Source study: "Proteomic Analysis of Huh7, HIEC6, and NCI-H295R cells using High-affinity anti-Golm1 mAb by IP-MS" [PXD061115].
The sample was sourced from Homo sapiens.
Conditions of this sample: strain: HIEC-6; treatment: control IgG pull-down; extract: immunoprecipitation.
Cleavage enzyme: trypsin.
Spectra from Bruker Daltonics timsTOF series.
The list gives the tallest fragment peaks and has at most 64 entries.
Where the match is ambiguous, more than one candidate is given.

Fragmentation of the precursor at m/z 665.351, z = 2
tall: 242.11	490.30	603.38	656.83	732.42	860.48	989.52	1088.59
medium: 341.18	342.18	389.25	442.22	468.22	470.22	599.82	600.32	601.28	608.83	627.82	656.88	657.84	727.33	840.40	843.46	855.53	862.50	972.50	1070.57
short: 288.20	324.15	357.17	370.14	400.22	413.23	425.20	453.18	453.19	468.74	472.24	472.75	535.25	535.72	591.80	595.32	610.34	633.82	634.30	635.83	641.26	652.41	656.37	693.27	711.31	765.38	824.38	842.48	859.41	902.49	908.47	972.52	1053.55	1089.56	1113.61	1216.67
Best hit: (ac)-AQVEQELTTLR 0.75
Precursor neutral mass: 1328.687 Da
Fragment matches:
ion	m/z
b2	242.11
y2	288.20
b3-17	324.15
b3	341.18
int. QVE	357.17
y3	389.25
a4	442.22
b4-17	453.19
b4	470.22
y4	490.30
y10-18(2+)	599.82
y10-17(2+)	600.32
y5	603.38
y10(2+)	608.83
parent-17(2+)	656.83
b6	727.33
y6	732.42
b7	840.40
y7-18	842.48
y7-17	843.46
y7	860.48
y8-17	972.50
y8	989.52
y9-18	1070.57
y9	1088.59
y10	1216.67